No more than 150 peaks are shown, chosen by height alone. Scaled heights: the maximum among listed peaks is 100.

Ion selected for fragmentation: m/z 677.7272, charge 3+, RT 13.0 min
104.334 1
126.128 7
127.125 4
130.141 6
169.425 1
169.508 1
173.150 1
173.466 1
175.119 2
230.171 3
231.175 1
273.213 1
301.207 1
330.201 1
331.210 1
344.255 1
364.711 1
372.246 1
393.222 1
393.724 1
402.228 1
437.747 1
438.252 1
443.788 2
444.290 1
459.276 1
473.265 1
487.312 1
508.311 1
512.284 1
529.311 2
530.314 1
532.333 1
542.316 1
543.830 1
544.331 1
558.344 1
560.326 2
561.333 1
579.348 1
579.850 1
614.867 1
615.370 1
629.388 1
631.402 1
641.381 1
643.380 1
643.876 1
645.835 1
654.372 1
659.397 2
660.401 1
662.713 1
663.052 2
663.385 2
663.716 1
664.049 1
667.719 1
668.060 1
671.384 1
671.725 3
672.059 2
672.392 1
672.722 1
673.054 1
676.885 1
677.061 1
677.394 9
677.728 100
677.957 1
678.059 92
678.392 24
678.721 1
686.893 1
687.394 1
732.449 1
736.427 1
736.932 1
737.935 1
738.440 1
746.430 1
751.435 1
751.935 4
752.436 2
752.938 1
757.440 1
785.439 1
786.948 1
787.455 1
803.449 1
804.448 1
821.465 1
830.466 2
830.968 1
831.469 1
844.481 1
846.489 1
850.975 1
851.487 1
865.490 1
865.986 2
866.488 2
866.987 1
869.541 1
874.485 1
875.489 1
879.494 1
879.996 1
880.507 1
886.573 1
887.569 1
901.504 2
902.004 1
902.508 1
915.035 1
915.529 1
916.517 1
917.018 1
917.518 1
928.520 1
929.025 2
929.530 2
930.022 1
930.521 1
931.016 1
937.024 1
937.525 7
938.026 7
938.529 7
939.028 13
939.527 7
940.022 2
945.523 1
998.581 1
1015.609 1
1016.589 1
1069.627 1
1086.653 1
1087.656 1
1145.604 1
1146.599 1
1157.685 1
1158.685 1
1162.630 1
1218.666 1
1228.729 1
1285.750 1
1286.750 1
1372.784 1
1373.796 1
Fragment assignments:
| m/z | ion |
|---|---|
| 175.119 | y1 |
| 331.210 | y3 |
| 529.311 | y5 |
| 886.573 | y6 |
| 443.788 | y6++ |
| 1015.609 | y7 |
| 508.311 | y7++ |
| 1086.653 | y8 |
| 543.830 | y8++ |
| 1157.685 | y9 |
| 579.348 | y9++ |
| 1228.729 | y10 |
| 614.867 | y10++ |
| 1285.750 | y11 |
| 643.380 | y11++ |
| 1372.784 | y12 |
| 686.893 | y12++ |
| 736.427 | y13++ |
| 786.948 | y14++ |
| 830.466 | y15++ |
| 865.986 | y16++ |
| 301.207 | b1 |
| 372.246 | b2 |
| 459.276 | b3 |
| 560.326 | b4 |
| 659.397 | b5 |
| 746.430 | b6 |
| 803.449 | b7 |
| 874.485 | b8 |
| 945.523 | b9 |
| 1145.604 | b11 |
| 751.935 | b12++ |
| 850.975 | b14++ |
| 879.494 | b15++ |
| 929.025 | b16++ |
| 512.284 | y5-NH3 |
| 869.541 | y6-NH3 |
| 998.581 | y7-NH3 |
| 1069.627 | y8-NH3 |
| 821.465 | y15-H2O++ |
| 542.316 | b4-H2O |
| 641.381 | b5-H2O |
| 785.439 | b7-H2O |
| 273.213 | a1 |
| 344.255 | a2 |
| 532.333 | a4 |
| 631.402 | a5 |
| 846.489 | a8 |
| 671.725 | prec-H2O+++ |
| 677.728 | prec+++ |
| 487.312 | int EK[TMT6plex] |
| 558.344 | int AEK[TMT6plex] |
| 629.388 | int AAEK[TMT6plex] |
| 230.171 | cleaved tag |
| 126.128 | tag reporter |
| 127.125 | tag reporter |
| 130.141 | tag reporter |
| 231.175 | cleaved tag 13C |
| 444.290 | y6++ 13C |
| 530.314 | y5 13C |
| 544.331 | y8++ 13C |
| 561.333 | b4 13C |
| 579.850 | y9++ 13C |
| 615.370 | y10++ 13C |
| 643.876 | y11++ 13C |
| 660.401 | b5 13C |
| 672.059 | prec-H2O+++ 13C |
| 672.392 | prec-H2O+++ 13C2 |
| 672.722 | prec-H2O+++ 13C3 |
| 678.059 | prec+++ 13C |
| 678.392 | prec+++ 13C2 |
| 678.721 | prec+++ 13C3 |
| 687.394 | y12++ 13C |
| 736.932 | y13++ 13C |
| 752.436 | b12++ 13C |
| 752.938 | b12++ 13C2 |
| 787.455 | y14++ 13C |
| 804.448 | b7 13C |
| 830.968 | y15++ 13C |
| 831.469 | y15++ 13C2 |
| 866.488 | y16++ 13C |
| 866.987 | y16++ 13C2 |
| 875.489 | b8 13C |
| 879.996 | b15++ 13C |
| 887.569 | y6 13C |
| 929.530 | b16++ 13C |
| 1087.656 | y8 13C |
| 1146.599 | b11 13C |
| 1158.685 | y9 13C |
| 1286.750 | y11 13C |
| 1373.796 | y12 13C |
First choice: [TMT6plex]-AASTVSGAAAEK[TMT6plex]PTGVR, probability 99%
Chemical formula: C81[13C]8H153N23[15N]2O28
Monoisotopic mass: 2030.1526 Da
Matched intensity: 79%
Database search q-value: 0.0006
Source protein: ACT domain-containing protein (CHLRE_18g749447v5, A0A2K3CNJ5)
Location: 65-81
Protein's organism: Chlamydomonas reinhardtii
Measured neutral mass: 2030.160 Da
Termini: one end was not made by the enzyme
Residues whose order the peaks leave open: P13-T14

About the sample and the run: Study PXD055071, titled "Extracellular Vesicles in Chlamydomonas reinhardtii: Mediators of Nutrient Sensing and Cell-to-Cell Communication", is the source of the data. The biological material was derived from Chlamydomonas reinhardtii. Sample details: material: extracellular vesicles from culture medium. Cleavage enzyme: trypsin. Instrument: Orbitrap Fusion, HCD.